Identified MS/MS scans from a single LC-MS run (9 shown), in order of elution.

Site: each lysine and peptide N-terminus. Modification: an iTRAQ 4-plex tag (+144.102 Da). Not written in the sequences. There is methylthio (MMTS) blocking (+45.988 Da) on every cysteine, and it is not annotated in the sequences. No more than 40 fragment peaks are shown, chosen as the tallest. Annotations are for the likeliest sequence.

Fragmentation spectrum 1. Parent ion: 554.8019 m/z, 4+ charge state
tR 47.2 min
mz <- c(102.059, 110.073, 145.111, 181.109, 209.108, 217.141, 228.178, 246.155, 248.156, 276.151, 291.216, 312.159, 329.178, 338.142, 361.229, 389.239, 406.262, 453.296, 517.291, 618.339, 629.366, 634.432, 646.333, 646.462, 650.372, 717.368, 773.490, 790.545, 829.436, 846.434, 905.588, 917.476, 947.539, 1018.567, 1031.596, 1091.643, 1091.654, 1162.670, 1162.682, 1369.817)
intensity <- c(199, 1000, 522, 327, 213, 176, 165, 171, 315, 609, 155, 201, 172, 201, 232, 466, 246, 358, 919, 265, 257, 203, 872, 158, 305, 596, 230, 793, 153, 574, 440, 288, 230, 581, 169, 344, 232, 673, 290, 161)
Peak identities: 246.155 (y2 +AR); 790.545 (y4 +KK); 905.588 (y5 +D); 453.296 (y5^2); 1091.643 (y7 +AD); 1162.682 (y8 +A); 650.372 (y9^2 +H); 276.151 (b1 +M); 389.239 (b2 +I); 517.291 (b3 +Q); 646.333 (b4 +E); 717.368 (b5 +A); 248.156 (a1); 618.339 (a4); 110.073 (imm(H)); 145.111 (cleaved tag)
Ranked matches:
  MIQEAEAHAADDKKAR: near certain
Theoretical neutral mass: 2215.1745 Da
Bond coverage: 11 of 15
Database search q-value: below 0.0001
Source protein: Chaperone protein DnaK (dnaK, B5ENA3)

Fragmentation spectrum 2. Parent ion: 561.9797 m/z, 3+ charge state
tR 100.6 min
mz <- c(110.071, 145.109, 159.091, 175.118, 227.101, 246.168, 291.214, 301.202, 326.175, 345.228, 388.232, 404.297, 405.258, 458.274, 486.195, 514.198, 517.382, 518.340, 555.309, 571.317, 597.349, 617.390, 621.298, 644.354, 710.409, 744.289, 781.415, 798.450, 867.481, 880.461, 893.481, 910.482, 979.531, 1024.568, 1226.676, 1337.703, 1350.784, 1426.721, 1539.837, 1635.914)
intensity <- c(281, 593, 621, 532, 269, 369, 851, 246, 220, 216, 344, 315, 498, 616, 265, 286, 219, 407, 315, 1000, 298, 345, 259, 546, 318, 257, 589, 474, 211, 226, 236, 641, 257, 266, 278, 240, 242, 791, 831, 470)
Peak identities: 175.118 (y1 +R); 345.228 (y3 +VA); 571.317 (y5 +PE); 798.450 (y7 +AR); 1226.676 (y10 +WLE); 1426.721 (y12 +AE); 458.274 (b3 +IAE); 644.354 (b4 +W); 910.482 (y8-NH3); 1337.703 (y11-H2O); 159.091 (imm(W)); 145.109 (cleaved tag)
Ranked matches:
  IAEWLEARPEVAR: near certain
Theoretical neutral mass: 1682.9226 Da
Bond coverage: 7 of 12
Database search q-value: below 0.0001
Source protein: O-succinylhomoserine sulfhydrylase (metZ, A0A2W1K030)

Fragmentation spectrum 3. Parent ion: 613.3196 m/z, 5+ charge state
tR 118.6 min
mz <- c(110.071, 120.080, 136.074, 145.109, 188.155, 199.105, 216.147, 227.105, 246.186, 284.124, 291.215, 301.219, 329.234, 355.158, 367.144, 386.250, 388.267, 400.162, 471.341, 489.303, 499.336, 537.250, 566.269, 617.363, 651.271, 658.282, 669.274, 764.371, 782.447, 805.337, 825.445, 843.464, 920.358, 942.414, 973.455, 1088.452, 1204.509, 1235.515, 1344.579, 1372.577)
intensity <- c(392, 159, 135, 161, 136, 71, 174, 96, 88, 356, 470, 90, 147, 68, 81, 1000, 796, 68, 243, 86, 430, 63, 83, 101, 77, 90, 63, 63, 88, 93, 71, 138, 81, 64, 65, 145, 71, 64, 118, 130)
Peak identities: 291.215 (y1 +K); 388.267 (y2 +P); 617.363 (y5 +GAT); 843.464 (y7 +PE); 216.147 (b1 +A); 329.234 (b2 +L); 386.250 (b3 +G); 499.336 (b4 +I); 782.447 (b7 +PAD); 825.445 (y7-H2O); 188.155 (a1); 471.341 (a4); 227.105 (internal-PE); 284.124 (internal-PAD); 355.158 (internal-PEGA); 400.162 (internal-HDF); 110.071 (imm(H)); 120.080 (imm(F)); 136.074 (imm(Y)); 145.109 (cleaved tag)
Ranked matches:
  ALGIPADFYQNHDFHIHVPEGATPK: very likely
Theoretical neutral mass: 3061.5654 Da
Bond coverage: 9 of 24
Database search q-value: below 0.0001
Source protein: Lon protease (lon, A0A2W1KHP4)

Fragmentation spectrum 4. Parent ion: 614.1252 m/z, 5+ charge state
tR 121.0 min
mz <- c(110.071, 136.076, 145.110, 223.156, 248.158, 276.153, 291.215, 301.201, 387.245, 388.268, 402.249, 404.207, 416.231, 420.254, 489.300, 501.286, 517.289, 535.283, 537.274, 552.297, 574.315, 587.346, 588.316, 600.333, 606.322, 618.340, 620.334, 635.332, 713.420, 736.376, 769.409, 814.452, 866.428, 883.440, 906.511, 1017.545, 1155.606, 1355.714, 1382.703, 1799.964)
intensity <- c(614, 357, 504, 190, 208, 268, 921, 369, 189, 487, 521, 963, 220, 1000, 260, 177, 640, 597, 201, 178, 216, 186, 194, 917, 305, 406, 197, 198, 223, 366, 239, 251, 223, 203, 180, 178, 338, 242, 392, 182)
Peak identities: 291.215 (y1 +K); 420.254 (y2 +E); 535.283 (y3 +D); 606.322 (y4 +A); 883.440 (y6 +NY); 1155.606 (y7 +K); 1355.714 (y9 +SI); 276.153 (b1 +M); 404.207 (b2 +Q); 517.289 (b3 +I); 618.340 (b4 +T); 1017.545 (b8); 1382.703 (b11 +HLD); 402.249 (y2-H2O); 588.316 (y4-H2O); 600.333 (b4-H2O); 713.420 (b5-H2O); 814.452 (b6-H2O); 248.158 (a1); 489.300 (a3); 387.245 (internal-KN); 110.071 (imm(H)); 136.076 (imm(Y)); 145.110 (cleaved tag)
Ranked matches:
  MQITITGQHLDLTDSIKNYADEK: near certain
Theoretical neutral mass: 3065.6069 Da
Bond coverage: 13 of 22
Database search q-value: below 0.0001
Source protein: Ribosome hibernation promoting factor (raiA, A0A2W1K2K3)

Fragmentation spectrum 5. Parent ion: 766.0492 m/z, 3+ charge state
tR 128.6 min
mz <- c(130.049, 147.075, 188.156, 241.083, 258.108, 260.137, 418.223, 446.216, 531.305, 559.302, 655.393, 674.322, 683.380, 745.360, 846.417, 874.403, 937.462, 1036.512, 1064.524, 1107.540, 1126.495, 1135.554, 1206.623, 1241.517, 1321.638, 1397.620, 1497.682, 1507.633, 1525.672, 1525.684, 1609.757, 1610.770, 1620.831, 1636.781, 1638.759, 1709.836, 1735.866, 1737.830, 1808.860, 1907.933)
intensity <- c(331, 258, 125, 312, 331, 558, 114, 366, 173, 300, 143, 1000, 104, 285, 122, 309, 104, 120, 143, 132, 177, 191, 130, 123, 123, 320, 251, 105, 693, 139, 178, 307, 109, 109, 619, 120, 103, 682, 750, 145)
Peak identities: 147.075 (y1 +Q); 260.137 (b1 +D); 446.216 (b2 +W); 559.302 (b3 +L); 674.322 (b4 +D); 745.360 (b5 +A); 874.403 (b6 +E); 1126.495 (b8 +HD); 1241.517 (b9 +D); 1397.620 (b10 +R); 1525.684 (b11 +Q); 1638.759 (b12 +I); 1737.830 (b13 +V); 1808.860 (b14 +A); 1907.933 (b15 +V); 130.049 (y1-NH3); 258.108 (y2-H2O); 418.223 (a2); 531.305 (a3); 1497.682 (a11); 1610.770 (a12); 1709.836 (a13)
Ranked matches:
  DWLDAEHDDRQIVAVLEQ: near certain
Theoretical neutral mass: 2295.1253 Da
Bond coverage: 15 of 17
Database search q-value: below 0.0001
Source protein: Putative glucose/ribitol short chain dehydrogenase (sdrA, Q9KIW5)

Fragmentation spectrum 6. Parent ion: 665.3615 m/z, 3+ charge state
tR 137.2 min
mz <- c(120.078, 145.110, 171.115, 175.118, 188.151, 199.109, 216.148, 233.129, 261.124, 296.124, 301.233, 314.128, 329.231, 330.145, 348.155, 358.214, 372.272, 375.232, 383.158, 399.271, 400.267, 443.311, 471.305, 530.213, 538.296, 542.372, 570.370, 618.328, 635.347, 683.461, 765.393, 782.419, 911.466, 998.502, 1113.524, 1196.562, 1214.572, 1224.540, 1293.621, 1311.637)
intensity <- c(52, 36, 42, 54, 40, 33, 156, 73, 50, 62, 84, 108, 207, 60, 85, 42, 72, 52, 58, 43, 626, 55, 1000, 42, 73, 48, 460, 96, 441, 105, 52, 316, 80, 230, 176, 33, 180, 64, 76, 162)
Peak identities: 175.118 (y1 +R); 375.232 (y3 +SL); 538.296 (y4 +Y); 635.347 (y5 +P); 782.419 (y6 +F); 911.466 (y7 +E); 998.502 (y8 +S); 1113.524 (y9 +D); 1214.572 (y10 +T); 1311.637 (y11 +P); 216.148 (b1 +A); 329.231 (b2 +I); 400.267 (b3 +A); 471.305 (b4 +A); 570.370 (b5 +V); 683.461 (b6 +L); 358.214 (y3-NH3); 618.328 (y5-NH3); 765.393 (y6-NH3); 1196.562 (y10-H2O); 1293.621 (y11-H2O); 188.151 (a1); 301.233 (a2); 372.272 (a3); 443.311 (a4); 171.115 (internal-AV); 199.109 (internal-PT); 233.129 (internal-PY-CO); 261.124 (internal-PY); 330.145 (internal-PYS-H2O); 348.155 (internal-PYS); 530.213 (internal-PTDSE); 120.078 (imm(F)); 145.110 (cleaved tag)
Ranked matches:
  AIAAVLPTDSEFPYSLR: near certain
Theoretical neutral mass: 1993.0642 Da
Bond coverage: 15 of 16
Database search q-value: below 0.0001
Source protein: Polyribonucleotide nucleotidyltransferase (pnp, B5EMD4)

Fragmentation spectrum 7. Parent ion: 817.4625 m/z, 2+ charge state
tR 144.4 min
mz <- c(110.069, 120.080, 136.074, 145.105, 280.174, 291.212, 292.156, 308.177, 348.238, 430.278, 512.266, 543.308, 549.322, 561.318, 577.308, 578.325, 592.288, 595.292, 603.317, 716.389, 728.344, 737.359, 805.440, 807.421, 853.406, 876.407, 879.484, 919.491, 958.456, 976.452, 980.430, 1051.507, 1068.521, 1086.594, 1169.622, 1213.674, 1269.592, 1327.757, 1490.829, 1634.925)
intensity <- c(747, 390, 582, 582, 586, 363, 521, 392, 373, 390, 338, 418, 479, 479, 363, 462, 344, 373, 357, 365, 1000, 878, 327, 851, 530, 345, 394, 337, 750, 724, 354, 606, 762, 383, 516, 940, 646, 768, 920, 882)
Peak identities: 603.317 (y4); 543.308 (y8^2); 1213.674 (y9 +Q); 308.177 (b1 +Y); 549.322 (b3 +LQ); 805.440 (b5 +QQ); 280.174 (a1); 136.074 (imm(Y))
Ranked matches:
  YLQQQLLEIWR: near certain
Theoretical neutral mass: 1632.9110 Da
Bond coverage: 5 of 10
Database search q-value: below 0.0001
Source protein: SpoVR family protein (DN052_10850, A0A2W1KNQ6)

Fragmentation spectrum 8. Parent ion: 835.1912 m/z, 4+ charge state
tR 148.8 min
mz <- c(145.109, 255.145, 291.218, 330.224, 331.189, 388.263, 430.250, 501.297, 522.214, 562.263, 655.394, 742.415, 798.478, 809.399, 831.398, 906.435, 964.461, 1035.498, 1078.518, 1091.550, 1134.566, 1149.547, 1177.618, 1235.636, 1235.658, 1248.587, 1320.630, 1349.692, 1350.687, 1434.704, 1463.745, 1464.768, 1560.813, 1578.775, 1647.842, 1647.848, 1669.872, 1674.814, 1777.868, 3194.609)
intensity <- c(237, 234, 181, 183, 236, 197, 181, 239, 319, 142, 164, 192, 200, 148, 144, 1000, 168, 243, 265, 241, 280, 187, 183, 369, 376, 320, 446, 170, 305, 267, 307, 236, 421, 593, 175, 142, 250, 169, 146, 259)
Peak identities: 906.435 (y7); 1235.658 (y9 +GK); 331.189 (b1 +W); 430.250 (b2 +V); 501.297 (b3 +A); 1349.692 (b10); 1464.768 (b11 +D); 1578.775 (b12 +N); 255.145 (y2-NH3); 1674.814 (b13-NH3); 145.109 (cleaved tag)
Ranked matches:
  WVAPVRGEYFDNISPINGKPFCQIPR: very likely
Theoretical neutral mass: 3336.7144 Da
Bond coverage: 8 of 25
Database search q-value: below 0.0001
Source protein: Aldehyde dehydrogenase (DN052_15155, A0A2W1KBF7)

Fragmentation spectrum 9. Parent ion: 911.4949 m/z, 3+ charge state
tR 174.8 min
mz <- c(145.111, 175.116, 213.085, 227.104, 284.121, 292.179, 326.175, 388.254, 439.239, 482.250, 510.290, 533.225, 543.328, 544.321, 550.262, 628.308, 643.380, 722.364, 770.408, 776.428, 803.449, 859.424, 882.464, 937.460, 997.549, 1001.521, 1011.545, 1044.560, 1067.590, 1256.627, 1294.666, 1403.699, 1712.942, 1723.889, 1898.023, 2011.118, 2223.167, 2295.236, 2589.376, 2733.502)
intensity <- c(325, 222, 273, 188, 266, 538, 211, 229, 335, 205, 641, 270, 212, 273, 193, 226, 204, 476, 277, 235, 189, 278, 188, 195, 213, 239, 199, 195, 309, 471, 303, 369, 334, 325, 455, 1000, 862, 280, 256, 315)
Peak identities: 175.116 (y1 +R); 227.104 (y3^2 +YD); 550.262 (y4 +P); 776.428 (y6 +IL); 1898.023 (y16); 2011.118 (y17 +L); 2223.167 (y19 +PD); 292.179 (b1 +F); 439.239 (b2 +F); 510.290 (b3 +A); 722.364 (b5 +PD); 533.225 (y4-NH3); 1044.560 (y8-NH3); 1256.627 (y10-NH3); 1403.699 (y11-NH3); 997.549 (y17-NH3^2); 213.085 (internal-PD); 145.111 (cleaved tag)
Ranked matches:
  FFAPDLPAPLVFPDREILPYDR: very likely
Theoretical neutral mass: 2731.4496 Da
Bond coverage: 9 of 21
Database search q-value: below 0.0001
Source protein: Transcription-repair-coupling factor (mfd, A0A2W1K7B8)

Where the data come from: Material from Acidithiobacillus ferrooxidans ATCC 53993 was analysed. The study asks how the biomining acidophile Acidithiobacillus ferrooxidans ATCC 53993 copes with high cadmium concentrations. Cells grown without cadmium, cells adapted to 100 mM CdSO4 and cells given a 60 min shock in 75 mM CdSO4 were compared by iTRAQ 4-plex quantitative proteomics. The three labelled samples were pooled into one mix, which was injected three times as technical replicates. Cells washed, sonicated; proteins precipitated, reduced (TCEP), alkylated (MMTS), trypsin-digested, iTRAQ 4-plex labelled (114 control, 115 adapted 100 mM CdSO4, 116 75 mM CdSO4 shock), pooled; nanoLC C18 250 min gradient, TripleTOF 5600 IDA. Sample conditions: strain: ATCC 53993; material: cells; itraq mix: control (114), adapted to 100 mM CdSO4 (115), 60 min shock in 75 mM CdSO4 (116). enzyme=trypsin. The data come from TripleTOF 5600.